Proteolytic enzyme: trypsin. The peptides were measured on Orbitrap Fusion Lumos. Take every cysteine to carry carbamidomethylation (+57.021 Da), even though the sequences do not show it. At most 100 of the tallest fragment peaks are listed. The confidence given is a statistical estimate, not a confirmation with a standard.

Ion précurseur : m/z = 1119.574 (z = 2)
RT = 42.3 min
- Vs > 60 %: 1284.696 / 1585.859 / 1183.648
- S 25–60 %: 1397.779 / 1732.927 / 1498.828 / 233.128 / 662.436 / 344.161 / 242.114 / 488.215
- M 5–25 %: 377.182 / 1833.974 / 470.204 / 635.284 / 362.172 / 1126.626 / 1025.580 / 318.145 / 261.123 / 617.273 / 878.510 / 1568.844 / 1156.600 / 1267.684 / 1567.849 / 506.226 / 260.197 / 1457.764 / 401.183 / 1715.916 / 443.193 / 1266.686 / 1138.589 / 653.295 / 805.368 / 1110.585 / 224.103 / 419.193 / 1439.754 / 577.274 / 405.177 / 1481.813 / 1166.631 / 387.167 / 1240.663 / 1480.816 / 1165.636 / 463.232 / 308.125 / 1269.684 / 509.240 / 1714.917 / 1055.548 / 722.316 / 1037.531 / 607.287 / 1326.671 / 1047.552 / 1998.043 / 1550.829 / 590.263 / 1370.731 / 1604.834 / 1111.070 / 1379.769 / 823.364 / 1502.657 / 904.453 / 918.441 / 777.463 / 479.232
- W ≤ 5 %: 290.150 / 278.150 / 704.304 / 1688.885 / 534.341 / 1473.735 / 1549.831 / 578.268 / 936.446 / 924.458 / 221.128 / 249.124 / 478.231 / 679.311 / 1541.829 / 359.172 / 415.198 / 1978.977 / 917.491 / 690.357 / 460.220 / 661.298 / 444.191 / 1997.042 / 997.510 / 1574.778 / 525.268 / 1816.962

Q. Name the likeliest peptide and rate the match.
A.
- SGPYTFSTLTGTFTDRFVIK	99%

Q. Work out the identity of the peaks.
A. int(TF-CO) at 221.128 | b3-H2O at 224.103 | int(PY-CO) at 233.128 | b3 at 242.114 | int(TF) at 249.124 | y2 at 260.197 | int(PY) at 261.123 | int(GPY) at 318.145 | int(PYT-H2O) at 344.161 | int(PYT) at 362.172 | a4 at 377.182 | b4-H2O at 387.167 | b4 at 405.177 | int(GPYT) at 419.193 | a5 at 478.231 | b5-H2O at 488.215 | b5 at 506.226 | int(PYTF) at 509.240 | b6-H2O at 635.284 | b6 at 653.295 | y5 at 662.436 | b7-H2O at 722.316 | y6 at 777.463 | b8-H2O at 823.364 | y7 at 878.510 | y16 2+ at 917.491 | b9-H2O at 936.446 | y8 at 1025.580 | y18 2+ at 1047.552 | prec-NH3 2+ at 1111.070 | y9 at 1126.626 | y10-H2O at 1165.636 | y10-NH3 at 1166.631 | y10 at 1183.648 | y11-H2O at 1266.686 | y11-H2O 13C at 1267.684 | y11 at 1284.696 | y12-H2O at 1379.769 | y12 at 1397.779 | y13-H2O at 1480.816 | y13-NH3 at 1481.813 | y13 at 1498.828 | y14-H2O at 1567.849 | y14-NH3 at 1568.844 | y14 at 1585.859 | y15-H2O at 1714.917 | y15-NH3 at 1715.916 | y15 at 1732.927 | y16-NH3 at 1816.962 | y16 at 1833.974 | y17 at 1997.042 | y17 13C at 1998.043